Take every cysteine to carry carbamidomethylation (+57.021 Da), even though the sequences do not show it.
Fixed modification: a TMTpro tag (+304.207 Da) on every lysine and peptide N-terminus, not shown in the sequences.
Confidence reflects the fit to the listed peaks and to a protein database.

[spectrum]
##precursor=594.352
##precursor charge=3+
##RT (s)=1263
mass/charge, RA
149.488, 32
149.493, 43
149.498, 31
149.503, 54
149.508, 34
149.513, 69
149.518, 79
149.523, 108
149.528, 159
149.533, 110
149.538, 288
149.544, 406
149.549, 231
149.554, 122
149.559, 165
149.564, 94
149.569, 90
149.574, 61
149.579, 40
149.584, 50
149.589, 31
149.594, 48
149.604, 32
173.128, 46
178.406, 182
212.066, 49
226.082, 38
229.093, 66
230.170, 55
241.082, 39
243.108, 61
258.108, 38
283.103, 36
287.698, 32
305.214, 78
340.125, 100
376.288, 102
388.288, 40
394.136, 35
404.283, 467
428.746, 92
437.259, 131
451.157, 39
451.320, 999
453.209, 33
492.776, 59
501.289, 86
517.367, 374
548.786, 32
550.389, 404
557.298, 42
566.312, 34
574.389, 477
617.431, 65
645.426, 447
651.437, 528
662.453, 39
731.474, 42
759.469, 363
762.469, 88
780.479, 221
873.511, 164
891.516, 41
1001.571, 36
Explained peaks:
- y(1), 451.320
- y(2), 550.389
- y(3), 651.437
- y(4), 780.479
- b(1), 404.283
- b(2), 517.367
- b(3), 574.389
- b(4), 645.426
- b(5), 759.469
- b(6), 873.511
- b(7), 1001.571
- y(4)-18, 762.469
- y(5)-17, 891.516
- a(1), 376.288
- a(4), 617.431
- a(5), 731.474
- internal-NN, 229.093
- internal-NQ, 243.108
- internal-QE, 258.108
- intact tag, 305.214
Proposed peptide: VLGANNQETVK - very strong, 99%
Formula: C65[13C]14H135N17[15N]4O24 | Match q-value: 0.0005 | From protein: CWF19-like protein 1 (CWF19L1, Q69YN2) | Residues: 69-79 | Stretches of unproven order: none

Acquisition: Taxon: Homo sapiens. Sample conditions: strain: HCT116; material: cell lysate; extract: soluble fraction after 48-58 °C heat gradient; multiplexed treatments: water control, O-acetyl-ADP-ribose, ADP-ribose, nicotinamide, NAD, AMP (1 mM each). The peptides result from digestion with trypsin. Acquisition: HCD on Orbitrap Fusion Lumos.